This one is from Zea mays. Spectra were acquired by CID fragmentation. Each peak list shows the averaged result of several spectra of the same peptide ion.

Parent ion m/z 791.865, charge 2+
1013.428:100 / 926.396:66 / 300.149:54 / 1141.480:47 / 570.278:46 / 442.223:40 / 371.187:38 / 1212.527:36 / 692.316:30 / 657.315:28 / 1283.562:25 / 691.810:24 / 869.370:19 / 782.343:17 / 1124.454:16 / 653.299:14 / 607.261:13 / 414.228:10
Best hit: AEVAAQSGSEYEDVK, firm, 99%
Mods: none
Chemical formula: C66H103N17O28
Order not shown by the fragments: A1-E2, Y11-K15
Fragment ions:
- b3, 300.149
- b4, 371.187
- a5, 414.228
- b5, 442.223
- b6, 570.278
- y5, 653.299
- b7, 657.315
- y13++, 691.810
- y13++ M+1, 692.316
- y6, 782.343
- y7, 869.370
- y8, 926.396
- y9, 1013.428
- y10-NH3, 1124.454
- y10, 1141.480
- y11, 1212.527
- y12, 1283.562